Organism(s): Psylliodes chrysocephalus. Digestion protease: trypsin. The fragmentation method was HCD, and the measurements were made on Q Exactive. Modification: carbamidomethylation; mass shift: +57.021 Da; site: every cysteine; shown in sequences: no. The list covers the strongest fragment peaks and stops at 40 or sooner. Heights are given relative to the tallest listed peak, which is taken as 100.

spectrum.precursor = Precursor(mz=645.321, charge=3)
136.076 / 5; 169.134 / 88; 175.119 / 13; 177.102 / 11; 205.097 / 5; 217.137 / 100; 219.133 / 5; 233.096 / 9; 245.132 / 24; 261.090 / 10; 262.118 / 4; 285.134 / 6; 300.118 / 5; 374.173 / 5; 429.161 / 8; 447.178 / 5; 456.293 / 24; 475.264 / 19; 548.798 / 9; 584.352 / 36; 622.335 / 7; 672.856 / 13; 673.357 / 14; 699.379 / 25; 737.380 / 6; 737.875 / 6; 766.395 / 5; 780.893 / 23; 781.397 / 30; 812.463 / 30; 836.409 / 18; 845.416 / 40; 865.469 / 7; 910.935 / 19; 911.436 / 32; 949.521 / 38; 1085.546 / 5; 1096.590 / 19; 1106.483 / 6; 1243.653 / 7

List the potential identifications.
1. IMESETFFHLDQPAIR, 0.99

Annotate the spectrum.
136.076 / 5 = none; 169.134 / 88 = none; 175.119 / 13 = y1; 177.102 / 11 = none; 205.097 / 5 = none; 217.137 / 100 = a2; 219.133 / 5 = none; 233.096 / 9 = internal-ME-CO; 245.132 / 24 = b2; 261.090 / 10 = internal-ME; 262.118 / 4 = none; 285.134 / 6 = internal-FH; 300.118 / 5 = none; 374.173 / 5 = b3; 429.161 / 8 = none; 447.178 / 5 = none; 456.293 / 24 = y4; 475.264 / 19 = y8 2+; 548.798 / 9 = y9 2+; 584.352 / 36 = y5; 622.335 / 7 = y10 2+; 672.856 / 13 = y11 2+; 673.357 / 14 = y11 2+ iso1; 699.379 / 25 = y6; 737.380 / 6 = y12 2+; 737.875 / 6 = none; 766.395 / 5 = none; 780.893 / 23 = y13 2+; 781.397 / 30 = y13 2+ iso1; 812.463 / 30 = y7; 836.409 / 18 = y14-H2O 2+; 845.416 / 40 = y14 2+; 865.469 / 7 = none; 910.935 / 19 = y15 2+; 911.436 / 32 = y15 2+ iso1; 949.521 / 38 = y8; 1085.546 / 5 = none; 1096.590 / 19 = y9; 1106.483 / 6 = none; 1243.653 / 7 = y10
Apparently also in the isolation window: GFGYVEFETLK, charge 2, m/z 645.32; its peaks: 205.10 (b2), 262.12 (b3), 766.40 (y6), 865.47 (y7), 1085.55 (y9)